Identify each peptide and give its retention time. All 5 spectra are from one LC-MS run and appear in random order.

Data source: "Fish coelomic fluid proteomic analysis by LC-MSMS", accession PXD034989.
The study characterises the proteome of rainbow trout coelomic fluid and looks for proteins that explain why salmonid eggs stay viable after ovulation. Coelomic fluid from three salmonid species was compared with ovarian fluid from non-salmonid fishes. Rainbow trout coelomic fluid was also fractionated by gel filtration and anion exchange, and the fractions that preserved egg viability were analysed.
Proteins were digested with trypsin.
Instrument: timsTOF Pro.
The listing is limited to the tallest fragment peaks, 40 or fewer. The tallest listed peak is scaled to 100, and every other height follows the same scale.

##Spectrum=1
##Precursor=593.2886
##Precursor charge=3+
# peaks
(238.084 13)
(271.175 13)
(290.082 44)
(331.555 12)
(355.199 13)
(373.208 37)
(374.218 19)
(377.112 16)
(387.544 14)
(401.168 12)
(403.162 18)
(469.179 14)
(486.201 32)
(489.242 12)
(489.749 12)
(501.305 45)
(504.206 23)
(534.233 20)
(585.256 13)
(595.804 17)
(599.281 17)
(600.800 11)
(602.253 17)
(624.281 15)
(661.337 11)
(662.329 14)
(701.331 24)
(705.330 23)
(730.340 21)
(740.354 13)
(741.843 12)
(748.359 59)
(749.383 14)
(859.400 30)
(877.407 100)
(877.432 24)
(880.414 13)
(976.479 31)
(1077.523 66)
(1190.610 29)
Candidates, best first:
1. AGGIC[Carbamidomethyl]ELTVESC[Carbamidomethyl]KPEK	almost certain, 99%
Fragment annotation: 290.082 is int C[Carbamidomethyl]E | 355.199 is y3-H2O | 373.208 is y3 | 377.112 is int ESC[Carbamidomethyl] | 403.162 is int IC[Carbamidomethyl]E | 501.305 is y4 | 595.804 is y10++ | 661.337 is y5 | 701.331 is b7 | 740.354 is y12++ | 748.359 is y6 | 859.400 is y7-H2O | 877.407 is y7 | 976.479 is y8 | 1077.523 is y9 | 1190.610 is y10
RT (min): 34.4

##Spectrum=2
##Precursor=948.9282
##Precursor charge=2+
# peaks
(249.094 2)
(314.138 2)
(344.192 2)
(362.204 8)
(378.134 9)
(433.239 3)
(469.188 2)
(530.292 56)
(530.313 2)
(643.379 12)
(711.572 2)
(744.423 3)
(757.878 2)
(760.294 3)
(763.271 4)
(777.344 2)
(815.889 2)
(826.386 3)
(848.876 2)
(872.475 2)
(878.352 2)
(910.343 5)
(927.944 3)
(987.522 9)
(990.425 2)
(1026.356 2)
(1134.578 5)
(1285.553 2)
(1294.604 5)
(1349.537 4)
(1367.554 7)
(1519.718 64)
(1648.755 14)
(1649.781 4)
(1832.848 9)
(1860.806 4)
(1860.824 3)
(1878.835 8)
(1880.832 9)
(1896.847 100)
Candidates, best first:
1. TM[Oxidation]EPQC[Carbamidomethyl]FDQTLPASQK	almost certain, 99%
Fragment annotation: 249.094 is b2 | 344.192 is y3-H2O | 362.204 is y3 | 378.134 is b3 | 433.239 is y4 | 530.292 is y5 | 643.379 is y6 | 744.423 is y7 | 763.271 is b6 | 815.889 is y14-H2O++ | 872.475 is y8 | 910.343 is b7 | 987.522 is y9 | 1134.578 is y10 | 1294.604 is y11 | 1349.537 is b11-H2O | 1367.554 is b11 | 1519.718 is y13 | 1648.755 is y14 | 1896.847 is precursor
RT (min): 40.8

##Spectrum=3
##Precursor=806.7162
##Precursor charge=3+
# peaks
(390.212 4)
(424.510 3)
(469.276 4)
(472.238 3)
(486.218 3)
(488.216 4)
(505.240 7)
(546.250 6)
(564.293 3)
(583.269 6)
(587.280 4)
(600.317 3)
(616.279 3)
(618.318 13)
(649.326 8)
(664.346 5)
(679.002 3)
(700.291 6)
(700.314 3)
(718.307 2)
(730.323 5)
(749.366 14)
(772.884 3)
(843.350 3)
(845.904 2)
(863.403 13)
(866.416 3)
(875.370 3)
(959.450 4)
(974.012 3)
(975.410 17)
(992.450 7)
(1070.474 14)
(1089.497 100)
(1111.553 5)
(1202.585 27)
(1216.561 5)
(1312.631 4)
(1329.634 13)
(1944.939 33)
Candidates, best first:
1. GEALTEEMNIQLPENMIDGSAR	almost certain, 99%
Fragment annotation: 390.212 is y4 | 469.276 is int NIQL | 472.238 is b5 | 488.216 is y5-NH3 | 505.240 is y5 | 583.269 is b6-H2O | 600.317 is y6-H2O | 618.318 is y6 | 730.323 is b7 | 749.366 is y7 | 843.350 is b8-H2O | 863.403 is y8 | 975.410 is b9 | 992.450 is y9 | 1070.474 is b10-H2O | 1089.497 is y10 | 1202.585 is y11 | 1216.561 is b11 | 1312.631 is b12-NH3 | 1329.634 is b12
RT (min): 83.3

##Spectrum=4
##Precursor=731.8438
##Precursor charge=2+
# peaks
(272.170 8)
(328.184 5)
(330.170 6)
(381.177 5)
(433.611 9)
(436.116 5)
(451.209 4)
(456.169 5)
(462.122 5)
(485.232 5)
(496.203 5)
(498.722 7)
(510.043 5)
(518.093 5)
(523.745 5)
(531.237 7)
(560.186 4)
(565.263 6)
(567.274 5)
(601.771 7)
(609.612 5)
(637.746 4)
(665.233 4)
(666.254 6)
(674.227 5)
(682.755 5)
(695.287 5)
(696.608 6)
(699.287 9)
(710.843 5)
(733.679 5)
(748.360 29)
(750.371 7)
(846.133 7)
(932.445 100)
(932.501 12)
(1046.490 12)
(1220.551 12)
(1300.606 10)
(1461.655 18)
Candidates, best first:
1. LESSNPSPSYEPR	almost certain, 99%
Fragment annotation: 272.170 is y2 | 330.170 is b3 | 523.745 is y9++ | 531.237 is b5 | 567.274 is y10++ | 601.771 is y11-H2O++ | 748.360 is y6 | 932.445 is y8 | 1046.490 is y9 | 1220.551 is y11
RT (min): 24.2

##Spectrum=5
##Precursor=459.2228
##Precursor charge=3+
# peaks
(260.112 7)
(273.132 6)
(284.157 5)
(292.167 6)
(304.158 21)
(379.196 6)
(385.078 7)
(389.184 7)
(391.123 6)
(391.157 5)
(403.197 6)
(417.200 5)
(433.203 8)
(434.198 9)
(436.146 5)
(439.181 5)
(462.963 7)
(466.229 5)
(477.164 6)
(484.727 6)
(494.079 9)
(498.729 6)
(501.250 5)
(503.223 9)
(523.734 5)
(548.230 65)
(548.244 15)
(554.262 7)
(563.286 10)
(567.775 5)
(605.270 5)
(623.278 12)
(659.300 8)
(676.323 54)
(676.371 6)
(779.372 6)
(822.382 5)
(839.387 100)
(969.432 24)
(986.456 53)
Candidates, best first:
1. IEFFYKDEER	almost certain, 99%
Fragment annotation: 292.167 is int YK | 304.158 is y2 | 433.203 is y3 | 484.727 is y7-H2O++ | 548.230 is y4 | 554.262 is int FYKD | 623.278 is y9-NH3++ | 659.300 is y5-NH3 | 676.323 is y5 | 839.387 is y6 | 969.432 is y7-NH3 | 986.456 is y7
RT (min): 41.9